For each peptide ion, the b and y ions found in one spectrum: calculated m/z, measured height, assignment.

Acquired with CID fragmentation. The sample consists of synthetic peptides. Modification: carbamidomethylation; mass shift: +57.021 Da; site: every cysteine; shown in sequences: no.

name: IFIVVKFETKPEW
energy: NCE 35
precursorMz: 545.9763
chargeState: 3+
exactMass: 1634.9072
m/z	Intensität [%]	Zuordnung
261.160	19	b2
374.244	3	b3
468.727	3	y7²⁺
473.312	2	b4
572.381	2	b5
582.308	9	y9²⁺
631.843	17	y10²⁺
660.335	1	y5
688.385	100	y11²⁺
700.476	2	b6
761.919	30	y12²⁺
936.446	1	y7
976.587	1	b8
END

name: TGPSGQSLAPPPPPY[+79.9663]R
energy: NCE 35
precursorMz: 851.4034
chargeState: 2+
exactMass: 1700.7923
m/z	Intensität [%]	Zuordnung
515.201	2	y3
528.241	3	b6
612.254	7	y4
615.273	5	b7
709.307	9	y5
728.357	4	b8
772.369	5	y14²⁺
799.394	29	b9
800.880	3	y15²⁺
806.360	9	y6
896.447	3	b10
903.412	100	y7
974.450	12	y8
993.500	4	b11
1087.534	20	y9
1090.553	5	b12
1174.566	4	y10
1187.605	2	b13
END

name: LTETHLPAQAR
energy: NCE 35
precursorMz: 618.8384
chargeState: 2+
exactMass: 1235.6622
m/z	Intensität [%]	Zuordnung
215.139	1	b2
246.156	1	y2
396.727	7	y7²⁺
445.229	4	b4
447.251	11	y8²⁺
511.773	9	y9²⁺
542.305	100	y5
562.296	12	y10²⁺
582.288	15	b5
655.389	35	y6
695.372	36	b6
792.425	19	b7
893.495	6	y8
991.521	1	b9
1022.538	3	y9
1062.558	1	b10
END

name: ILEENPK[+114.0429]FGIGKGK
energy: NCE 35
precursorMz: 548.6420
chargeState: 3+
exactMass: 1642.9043
m/z	Intensität [%]	Zuordnung
227.175	9	b2
356.218	1	b3
523.311	4	y9²⁺
559.356	1	y6
580.333	4	y10²⁺
599.304	1	b5
644.854	13	y11²⁺
706.425	3	y7
709.375	100	y12²⁺
765.917	37	y13²⁺
END

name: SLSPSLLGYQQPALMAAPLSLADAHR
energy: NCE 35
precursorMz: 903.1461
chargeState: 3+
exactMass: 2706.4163
m/z	Intensität [%]	Zuordnung
383.215	4	y3
490.270	12	y9²⁺
498.242	6	y4
525.788	4	y10²⁺
569.279	4	y5
585.324	8	b6
626.827	4	y12²⁺
682.363	4	y6
683.369	4	y13²⁺
698.408	10	b7
755.430	4	b8
767.414	12	y15²⁺
769.395	8	y7
831.443	16	y16²⁺
882.479	2	y8
918.493	2	b9
977.004	36	y18²⁺
979.532	42	y9
1005.515	100	y19²⁺
1046.552	6	b10
1050.569	10	y10
1062.057	82	y20²⁺
1118.599	14	y21²⁺
1121.606	6	y11
1162.115	6	y22²⁺
1174.610	6	b11
1210.641	34	y23²⁺
1252.647	4	y12
1254.157	12	y24²⁺
1533.821	2	y15
END

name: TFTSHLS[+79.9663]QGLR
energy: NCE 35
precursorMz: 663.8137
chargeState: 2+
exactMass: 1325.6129
m/z	Intensität [%]	Zuordnung
249.123	16	b2
287.635	1	b5²⁺
288.203	4	y2
320.644	2	y5²⁺
344.177	2	b6²⁺
345.224	20	y3
350.171	12	b3
377.186	3	y6²⁺
427.676	2	b7²⁺
437.203	8	b4
445.716	18	y7²⁺
473.283	54	y4
489.232	28	y8²⁺
491.705	2	b8²⁺
520.216	8	b9²⁺
539.756	100	y9²⁺
574.262	43	b5
576.758	5	b10²⁺
613.290	25	y10²⁺
640.281	42	y5
687.346	41	b6
753.365	18	y6
854.344	7	b7
890.424	21	y7
977.456	23	y8
982.403	8	b8
1039.424	1	b9
1078.504	24	y9
1152.509	21	b10
END

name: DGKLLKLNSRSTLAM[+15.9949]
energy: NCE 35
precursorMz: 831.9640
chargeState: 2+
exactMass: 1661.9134
m/z	Intensität [%]	Zuordnung
301.151	3	b3
350.174	2	y3
384.753	1	b7²⁺
391.197	1	y7²⁺
414.235	16	b4
451.222	1	y4
485.290	1	b9²⁺
527.319	21	b5
538.254	4	y5
563.341	2	b10²⁺
568.808	3	y10²⁺
606.857	3	b11²⁺
625.350	2	y11²⁺
655.414	9	b6
657.380	6	b12²⁺
681.892	10	y12²⁺
694.355	7	y6
713.922	29	b13²⁺
745.940	7	y13²⁺
749.441	100	b14²⁺
768.498	36	b7
774.451	93	y14²⁺
781.387	15	y7
882.541	4	b8
895.430	23	y8
969.573	3	b9
1008.514	35	y9
1125.674	6	b10
1136.609	27	y10
1212.706	2	b11
1249.693	15	y11
1313.754	1	b12
1362.777	6	y12
1426.838	3	b13
1497.875	5	b14
END

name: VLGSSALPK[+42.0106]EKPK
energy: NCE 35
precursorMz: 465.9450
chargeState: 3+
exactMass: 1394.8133
m/z	Intensität [%]	Zuordnung
213.160	8	b2
384.734	2	y6²⁺
520.311	1	y9²⁺
563.827	1	y10²⁺
592.338	100	y11²⁺
648.880	11	y12²⁺
END